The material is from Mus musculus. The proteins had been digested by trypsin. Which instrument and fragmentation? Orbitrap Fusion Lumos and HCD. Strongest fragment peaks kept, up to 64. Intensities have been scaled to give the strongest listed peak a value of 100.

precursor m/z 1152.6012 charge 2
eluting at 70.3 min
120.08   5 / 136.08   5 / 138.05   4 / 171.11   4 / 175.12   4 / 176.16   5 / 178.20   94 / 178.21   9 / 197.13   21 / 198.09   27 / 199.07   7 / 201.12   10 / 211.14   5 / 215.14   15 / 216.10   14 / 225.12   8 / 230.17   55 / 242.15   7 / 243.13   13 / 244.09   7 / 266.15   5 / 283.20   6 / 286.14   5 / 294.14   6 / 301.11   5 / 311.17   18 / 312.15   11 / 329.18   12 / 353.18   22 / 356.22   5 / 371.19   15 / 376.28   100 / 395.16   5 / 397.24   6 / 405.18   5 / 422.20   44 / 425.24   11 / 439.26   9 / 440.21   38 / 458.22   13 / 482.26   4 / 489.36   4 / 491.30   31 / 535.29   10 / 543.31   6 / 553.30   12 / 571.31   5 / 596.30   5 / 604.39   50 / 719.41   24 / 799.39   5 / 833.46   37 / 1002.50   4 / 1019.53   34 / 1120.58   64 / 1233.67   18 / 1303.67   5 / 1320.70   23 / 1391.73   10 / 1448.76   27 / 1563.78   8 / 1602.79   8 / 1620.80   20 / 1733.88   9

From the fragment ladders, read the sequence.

The precursor is at m/z 1152.6012, its charge is 2+, and its neutral mass is 2303.188 Da.

y series, reading in from the C-terminus, initial value water plus a proton (19.018):
y1 376.28: +357.26 = K(+229.16)
y2 491.30: +115.02 = D
y3 604.39: +113.09 = L/I
y4 719.41: +115.02 = D
y5 833.46: +114.05 = N
y6 1019.53: +186.07 = W
y7 1120.58: +101.05 = T
y8 1233.67: +113.09 = L/I
y9 1320.70: +87.03 = S
y10 1391.73: +71.03 = A
y11 1448.76: +57.03 = G
y12 1563.78: +115.02 = D
y13 1620.80: +57.02 = G
y14 1733.88: +113.08 = L/I
Interval from the last y ion to the full peptide (MH+): 570.32 = a stretch that the mass alone does not identify

b-ion ladder, read starting at the N-terminus, from a single proton (1.007):
b2 243.13: +242.12 = maybe E + L/I; order not shown
b3 371.19: +128.06 = Q
b4 458.22: +87.03 = S
b5 571.31: +113.09 = L/I

Partial sequence: [gap 242.12]QSLLGDGASLTWNDLDK[+229.1629]. L is written for L/I.

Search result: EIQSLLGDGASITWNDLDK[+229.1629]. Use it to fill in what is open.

242.12 Da is EI, whose residues add up to 242.127.
Its calculated mass is 2303.185 Da, and the precursor gives 2303.188.

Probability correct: 0.99
Peak labels: internal-LG = 171.11 | internal-QS-H2O = 198.09 | internal-SL = 201.12 | a2 = 215.14 | internal-QS = 216.10 | b2-H2O = 225.12 | tag ion = 230.17 | internal-IQ = 242.15 | b2 = 243.13 | internal-DGA = 244.09 | internal-LGD = 286.14 | internal-GDGA = 301.11 | internal-IQS-H2O = 311.17 | internal-IQS = 329.18 | b3-H2O = 353.18 | b3 = 371.19 | y1 = 376.28 | b4-H2O = 440.21 | b4 = 458.22 | y2 = 491.30 | a5 = 543.31 | b5-H2O = 553.30 | b5 = 571.31 | y3 = 604.39 | y4 = 719.41 | y5 = 833.46 | y6-NH3 = 1002.50 | y6 = 1019.53 | y7 = 1120.58 | y8 = 1233.67 | y9-NH3 = 1303.67 | y9 = 1320.70 | y10 = 1391.73 | y11 = 1448.76 | y12 = 1563.78 | y13-H2O = 1602.79 | y13 = 1620.80 | y14 = 1733.88